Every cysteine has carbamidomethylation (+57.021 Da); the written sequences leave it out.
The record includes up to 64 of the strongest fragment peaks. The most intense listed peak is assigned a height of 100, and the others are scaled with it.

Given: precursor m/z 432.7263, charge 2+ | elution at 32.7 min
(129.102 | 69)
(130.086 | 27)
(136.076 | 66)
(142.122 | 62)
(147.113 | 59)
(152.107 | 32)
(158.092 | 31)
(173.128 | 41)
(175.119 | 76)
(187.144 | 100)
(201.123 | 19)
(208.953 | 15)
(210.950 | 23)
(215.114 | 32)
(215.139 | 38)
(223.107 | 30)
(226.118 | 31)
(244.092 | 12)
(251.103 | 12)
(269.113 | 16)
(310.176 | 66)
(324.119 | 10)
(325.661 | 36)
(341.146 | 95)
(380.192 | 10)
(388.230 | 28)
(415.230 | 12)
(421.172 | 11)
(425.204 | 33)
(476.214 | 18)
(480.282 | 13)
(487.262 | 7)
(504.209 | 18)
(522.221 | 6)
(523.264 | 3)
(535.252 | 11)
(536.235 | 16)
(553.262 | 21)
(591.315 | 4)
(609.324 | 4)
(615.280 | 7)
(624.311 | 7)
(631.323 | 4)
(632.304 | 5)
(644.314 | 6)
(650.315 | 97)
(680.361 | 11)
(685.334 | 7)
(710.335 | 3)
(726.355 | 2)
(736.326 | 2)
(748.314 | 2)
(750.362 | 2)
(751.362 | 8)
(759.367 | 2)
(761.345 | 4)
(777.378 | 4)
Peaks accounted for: y1-18 129.102, y1-17 130.086, immonium Y 136.076, y1 147.113, a2 187.144, b2 215.139, internal-PQ 226.118, internal-QD 244.092, y2 310.176, y5^2+ 325.661, internal-PQD 341.146, y3 425.204, internal-PQDY 504.209, y4-18 535.252, y4-17 536.235, y4 553.262, y5-18 632.304, y5 650.315, y6 751.362
Proposed peptide: LTPQDYK
Confidence in the match: 0.99
Alternative assignments: none in contention
PTMs: none
Molecular formula: C39H61N9O13
Intensity explained: 58%
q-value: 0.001
Observed mass: 863.438 Da

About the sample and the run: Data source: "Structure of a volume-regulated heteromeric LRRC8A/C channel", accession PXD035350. The study's record names Homo sapiens and Mus musculus. Digestion of the proteins employed trypsin. Run on Orbitrap Exploris 480.